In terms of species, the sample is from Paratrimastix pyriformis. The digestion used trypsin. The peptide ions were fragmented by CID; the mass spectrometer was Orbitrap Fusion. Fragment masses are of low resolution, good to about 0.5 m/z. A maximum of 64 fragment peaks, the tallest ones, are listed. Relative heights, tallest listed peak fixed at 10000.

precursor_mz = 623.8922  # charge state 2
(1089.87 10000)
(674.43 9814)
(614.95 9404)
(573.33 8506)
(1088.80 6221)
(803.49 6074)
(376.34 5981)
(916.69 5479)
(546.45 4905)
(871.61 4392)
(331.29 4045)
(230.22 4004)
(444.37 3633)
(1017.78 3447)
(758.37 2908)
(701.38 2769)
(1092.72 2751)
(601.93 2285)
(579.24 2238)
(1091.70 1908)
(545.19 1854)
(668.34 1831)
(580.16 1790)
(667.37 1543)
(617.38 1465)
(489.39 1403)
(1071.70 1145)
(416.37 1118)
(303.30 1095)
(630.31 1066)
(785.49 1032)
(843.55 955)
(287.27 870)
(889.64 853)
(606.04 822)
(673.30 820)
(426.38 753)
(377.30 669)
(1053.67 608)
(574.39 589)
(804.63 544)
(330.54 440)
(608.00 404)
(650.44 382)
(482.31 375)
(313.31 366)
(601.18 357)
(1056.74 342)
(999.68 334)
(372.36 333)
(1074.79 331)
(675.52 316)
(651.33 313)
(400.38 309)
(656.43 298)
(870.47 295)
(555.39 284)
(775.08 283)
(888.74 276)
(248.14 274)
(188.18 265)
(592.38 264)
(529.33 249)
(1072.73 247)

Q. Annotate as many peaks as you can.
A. 376.34 = y1; 489.39 = y2; 546.45 = y3; 617.38 = y4; 674.43 = y5; 803.49 = y6; 916.69 = y7; 331.29 = b1; 444.37 = b2; 573.33 = b3; 630.31 = b4; 701.38 = b5; 758.37 = b6; 871.61 = b7; 529.33 = y3-NH3; 656.43 = y5-H2O; 785.49 = y6-H2O; 426.38 = b2-H2O; 555.39 = b3-H2O; 303.30 = a1; 416.37 = a2; 843.55 = a7; 614.95 = precursor-H2O(2+); 377.30 = y1 13C; 574.39 = b3 13C; 675.52 = y5 13C; 804.63 = y6 13C

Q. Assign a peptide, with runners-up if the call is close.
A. [TMT6plex]-TIEGAGIK[TMT6plex] 99%

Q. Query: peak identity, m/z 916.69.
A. The annotation at m/z 916.69 is y7, which stands for the last 7 residues (IEGAGIK), charge 1+.

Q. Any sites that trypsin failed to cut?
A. Zero missed sites.